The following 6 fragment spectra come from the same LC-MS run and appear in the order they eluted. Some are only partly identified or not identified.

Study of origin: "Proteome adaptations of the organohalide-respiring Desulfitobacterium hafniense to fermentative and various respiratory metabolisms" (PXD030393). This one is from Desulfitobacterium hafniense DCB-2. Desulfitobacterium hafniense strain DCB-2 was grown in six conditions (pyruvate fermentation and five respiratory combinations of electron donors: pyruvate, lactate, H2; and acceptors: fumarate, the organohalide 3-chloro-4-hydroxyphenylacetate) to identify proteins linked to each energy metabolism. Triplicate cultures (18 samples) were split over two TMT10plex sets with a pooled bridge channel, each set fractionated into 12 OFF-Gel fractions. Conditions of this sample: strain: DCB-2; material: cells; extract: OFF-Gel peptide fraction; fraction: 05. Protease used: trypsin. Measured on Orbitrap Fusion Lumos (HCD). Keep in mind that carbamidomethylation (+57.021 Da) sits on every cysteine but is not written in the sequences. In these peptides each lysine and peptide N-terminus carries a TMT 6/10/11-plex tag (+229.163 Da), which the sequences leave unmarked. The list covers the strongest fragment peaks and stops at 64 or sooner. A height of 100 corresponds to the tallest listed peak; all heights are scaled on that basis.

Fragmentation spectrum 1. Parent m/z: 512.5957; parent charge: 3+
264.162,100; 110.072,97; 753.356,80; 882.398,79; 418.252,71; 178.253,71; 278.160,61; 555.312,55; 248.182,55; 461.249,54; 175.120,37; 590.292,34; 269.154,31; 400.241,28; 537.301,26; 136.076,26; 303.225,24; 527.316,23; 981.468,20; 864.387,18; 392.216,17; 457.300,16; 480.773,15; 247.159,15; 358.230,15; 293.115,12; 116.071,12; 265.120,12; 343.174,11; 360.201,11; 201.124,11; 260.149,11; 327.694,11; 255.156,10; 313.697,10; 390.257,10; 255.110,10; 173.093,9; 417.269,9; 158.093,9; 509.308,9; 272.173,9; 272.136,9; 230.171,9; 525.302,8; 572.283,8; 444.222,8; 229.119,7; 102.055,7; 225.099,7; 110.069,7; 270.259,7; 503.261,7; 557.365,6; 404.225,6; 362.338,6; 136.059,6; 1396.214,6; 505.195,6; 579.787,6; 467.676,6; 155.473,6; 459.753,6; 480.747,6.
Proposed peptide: TSHVEYETANR
Reliability: 99%
Elemental formula: C62[13C]4H103N18[15N]O23
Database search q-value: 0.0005
Termini: one end was not made by the enzyme
Peak labels:
* 102.06 = immonium E
* 110.07 = immonium H
* 136.08 = immonium Y
* 158.09 = y1-17
* 173.09 = internal-TA
* 175.12 = y1
* 201.12 = internal-VE-28
* 225.10 = internal-SH
* 229.12 = internal-VE
* 230.17 = tag ion
* 265.12 = internal-EY-28
* 269.15 = b3-18^2
* 272.14 = y2-17
* 278.16 = b3^2
* 293.12 = internal-EY
* 303.23 = a1
* 327.69 = b4^2
* 343.17 = y3-17
* 360.20 = y3
* 390.26 = a2
* 392.22 = b5^2
* 400.24 = b2-18
* 418.25 = b2
* 444.22 = y4-17
* 461.25 = y4
* 527.32 = a3
* 537.30 = b3-18
* 555.31 = b3
* 572.28 = y5-18
* 579.79 = b8-18^2
* 590.29 = y5
* 753.36 = y6
* 864.39 = y7-18
* 882.40 = y7
* 981.47 = y8

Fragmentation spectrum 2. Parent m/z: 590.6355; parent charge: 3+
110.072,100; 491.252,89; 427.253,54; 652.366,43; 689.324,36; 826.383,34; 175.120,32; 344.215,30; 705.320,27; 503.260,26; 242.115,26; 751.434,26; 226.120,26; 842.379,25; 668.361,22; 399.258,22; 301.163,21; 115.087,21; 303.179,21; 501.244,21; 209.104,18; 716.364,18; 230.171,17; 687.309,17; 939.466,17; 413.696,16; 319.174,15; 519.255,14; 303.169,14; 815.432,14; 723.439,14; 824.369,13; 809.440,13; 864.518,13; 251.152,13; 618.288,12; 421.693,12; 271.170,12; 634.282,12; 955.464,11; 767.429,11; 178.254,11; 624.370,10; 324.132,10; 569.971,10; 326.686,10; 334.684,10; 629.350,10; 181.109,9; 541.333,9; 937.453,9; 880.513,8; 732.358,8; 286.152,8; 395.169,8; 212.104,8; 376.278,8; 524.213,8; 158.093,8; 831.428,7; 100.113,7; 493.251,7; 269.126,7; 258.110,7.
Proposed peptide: GGM[Oxidation]PQVLH[Oxidation]ADAEQR
Reliability: 70%
Peak labels:
* 110.07 = immonium H
* 158.09 = y1-17
* 175.12 = y1
* 226.12 = internal-PQ
* 230.17 = tag ion
* 258.11 = internal-EQ
* 286.15 = y2-17
* 303.18 = y2
* 344.22 = b2
* 421.69 = y7^2
* 427.25 = b3-64
* 491.25 = b3
* 503.26 = y4
* 519.26 = y9-17^2
* 618.29 = y5
* 652.37 = b5-64
* 689.32 = y6
* 716.36 = b5
* 751.43 = b6-64
* 815.43 = b6
* 824.37 = y7-18
* 842.38 = y7
* 864.52 = b7-64
* 937.45 = y8-18
* 955.46 = y8

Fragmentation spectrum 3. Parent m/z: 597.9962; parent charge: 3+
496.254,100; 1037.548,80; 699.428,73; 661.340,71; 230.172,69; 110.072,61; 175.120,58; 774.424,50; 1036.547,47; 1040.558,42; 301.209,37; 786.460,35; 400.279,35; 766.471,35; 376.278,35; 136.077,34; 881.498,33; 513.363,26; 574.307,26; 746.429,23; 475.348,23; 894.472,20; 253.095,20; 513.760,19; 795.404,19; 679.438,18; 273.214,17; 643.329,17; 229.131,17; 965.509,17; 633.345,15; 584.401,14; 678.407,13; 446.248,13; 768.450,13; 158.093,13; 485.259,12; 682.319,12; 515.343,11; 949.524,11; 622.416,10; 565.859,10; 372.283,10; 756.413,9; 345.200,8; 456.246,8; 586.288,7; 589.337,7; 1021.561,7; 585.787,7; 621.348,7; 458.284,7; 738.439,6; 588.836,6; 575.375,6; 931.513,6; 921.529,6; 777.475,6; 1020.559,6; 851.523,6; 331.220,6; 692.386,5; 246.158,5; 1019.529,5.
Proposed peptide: SEQSLHDSGFVK
Reliability: 99%
Elemental formula: C73[13C]8H128N18[15N]2O25
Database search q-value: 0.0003
Termini: one end was not made by the enzyme
Peak labels:
* 110.07 = immonium H
* 230.17 = tag ion
* 376.28 = y1
* 446.25 = b2
* 456.25 = b6^2
* 475.35 = y2
* 513.76 = b7^2
* 574.31 = b3
* 585.79 = b9^2
* 586.29 = b9^2 M+1
* 622.42 = y3
* 633.35 = a4
* 643.33 = b4-18
* 661.34 = b4
* 679.44 = y4
* 746.43 = a5
* 756.41 = b5-18
* 766.47 = y5
* 774.42 = b5
* 881.50 = y6

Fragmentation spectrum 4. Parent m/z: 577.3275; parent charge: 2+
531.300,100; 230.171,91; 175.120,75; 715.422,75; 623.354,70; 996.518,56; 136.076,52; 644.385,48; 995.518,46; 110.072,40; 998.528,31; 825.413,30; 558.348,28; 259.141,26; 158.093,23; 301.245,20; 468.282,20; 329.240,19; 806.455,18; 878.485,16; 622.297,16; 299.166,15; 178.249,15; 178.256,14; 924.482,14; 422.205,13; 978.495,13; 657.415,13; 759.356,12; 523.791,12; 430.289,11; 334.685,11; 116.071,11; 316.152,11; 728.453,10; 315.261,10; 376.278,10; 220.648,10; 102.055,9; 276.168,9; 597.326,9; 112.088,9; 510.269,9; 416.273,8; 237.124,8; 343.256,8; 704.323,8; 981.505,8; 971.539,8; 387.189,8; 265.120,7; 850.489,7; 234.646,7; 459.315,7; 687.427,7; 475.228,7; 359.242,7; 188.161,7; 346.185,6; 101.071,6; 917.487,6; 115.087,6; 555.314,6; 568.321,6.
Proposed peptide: VSDIAYTR
Reliability: 99%
Elemental formula: C48[13C]4H85N12[15N]O16
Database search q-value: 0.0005
Termini: one end was not made by the enzyme
Peak labels:
* 112.09 = immonium R-17
* 136.08 = immonium Y
* 158.09 = y1-17
* 175.12 = y1
* 230.17 = tag ion
* 237.12 = internal-YT-28
* 259.14 = y2-17
* 265.12 = internal-YT
* 276.17 = y2
* 301.25 = a1
* 316.15 = internal-SDI
* 329.24 = b1
* 387.19 = internal-SDIA
* 416.27 = b2
* 422.21 = y3-17
* 510.27 = y4
* 531.30 = b3
* 568.32 = parent-18^2
* 623.35 = y5
* 644.39 = b4
* 687.43 = a5
* 715.42 = b5
* 825.41 = y7
* 850.49 = a6
* 878.49 = b6

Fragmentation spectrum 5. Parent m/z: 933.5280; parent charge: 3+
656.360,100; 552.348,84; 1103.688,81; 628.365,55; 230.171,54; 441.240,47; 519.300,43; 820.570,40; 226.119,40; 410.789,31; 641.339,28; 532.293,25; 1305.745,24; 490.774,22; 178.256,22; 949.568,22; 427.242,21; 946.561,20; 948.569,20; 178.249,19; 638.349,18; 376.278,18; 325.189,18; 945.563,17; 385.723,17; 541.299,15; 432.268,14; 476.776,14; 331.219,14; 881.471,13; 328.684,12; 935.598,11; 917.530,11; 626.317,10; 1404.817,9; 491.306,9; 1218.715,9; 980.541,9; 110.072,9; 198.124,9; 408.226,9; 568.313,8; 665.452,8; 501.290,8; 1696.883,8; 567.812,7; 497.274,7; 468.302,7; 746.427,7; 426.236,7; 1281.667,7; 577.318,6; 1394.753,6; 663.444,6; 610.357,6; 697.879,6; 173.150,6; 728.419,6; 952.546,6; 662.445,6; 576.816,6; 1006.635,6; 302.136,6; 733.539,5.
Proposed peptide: TTSHPQVTAELVSDPADSKK
Reliability: 99%
Elemental formula: C113[13C]12H207N28[15N]3O40
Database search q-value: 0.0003
Termini: one end was not made by the enzyme
Peak labels:
* 110.07 = immonium H
* 198.12 = internal-PQ-28
* 226.12 = internal-PQ
* 230.17 = tag ion
* 302.14 = internal-TAE
* 325.19 = internal-PQV
* 328.68 = b4^2
* 331.22 = b1
* 376.28 = y1
* 410.79 = y3^2
* 426.24 = internal-PQVT
* 432.27 = b2
* 441.24 = b6^2
* 468.30 = y4^2
* 490.77 = b7^2
* 491.31 = a3
* 497.27 = internal-PQVTA
* 501.29 = b3-18
* 519.30 = b3
* 532.29 = b8-18^2
* 541.30 = b8^2
* 552.35 = y6^2
* 567.81 = b9-18^2
* 568.31 = b9-18^2 M+1
* 576.82 = b9^2
* 577.32 = b9^2 M+1
* 626.32 = internal-PQVTAE
* 628.37 = a4
* 638.35 = b4-18
* 641.34 = b10^2
* 656.36 = b4
* 697.88 = b11^2
* 728.42 = internal-PADSK
* 733.54 = y2
* 820.57 = y3
* 881.47 = b6
* 935.60 = y4
* 952.55 = a7
* 980.54 = b7
* 1006.64 = y5
* 1103.69 = y6
* 1218.72 = y7
* 1281.67 = b10
* 1305.75 = y8
* 1394.75 = b11
* 1404.82 = y9

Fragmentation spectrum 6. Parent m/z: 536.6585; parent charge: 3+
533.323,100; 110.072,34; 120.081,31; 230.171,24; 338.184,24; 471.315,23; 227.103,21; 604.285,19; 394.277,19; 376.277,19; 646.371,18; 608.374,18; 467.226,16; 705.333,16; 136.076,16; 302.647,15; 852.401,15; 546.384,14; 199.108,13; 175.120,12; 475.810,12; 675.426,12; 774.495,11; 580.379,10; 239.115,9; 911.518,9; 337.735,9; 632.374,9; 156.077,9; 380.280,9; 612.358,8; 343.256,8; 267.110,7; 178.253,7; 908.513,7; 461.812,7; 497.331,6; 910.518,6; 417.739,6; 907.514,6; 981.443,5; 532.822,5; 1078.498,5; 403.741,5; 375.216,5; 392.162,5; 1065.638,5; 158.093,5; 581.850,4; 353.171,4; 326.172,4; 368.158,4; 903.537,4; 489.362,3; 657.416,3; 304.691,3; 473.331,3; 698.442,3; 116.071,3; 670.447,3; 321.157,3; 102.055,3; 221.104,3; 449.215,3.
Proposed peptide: LQHPEVEGLK
Reliability: 99%
Elemental formula: C67[13C]8H124N16[15N]2O20
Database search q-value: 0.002
Termini: one end was not made by the enzyme
Peak labels:
* 102.06 = immonium E
* 110.07 = immonium H
* 230.17 = tag ion
* 304.69 = b3^2
* 326.17 = internal-PEV
* 343.26 = b1
* 376.28 = y1
* 417.74 = b5^2
* 471.32 = b2
* 489.36 = y2
* 546.38 = y3
* 580.38 = a3
* 608.37 = b3
* 657.42 = y4-18
* 675.43 = y4
* 774.50 = y5
* 903.54 = y6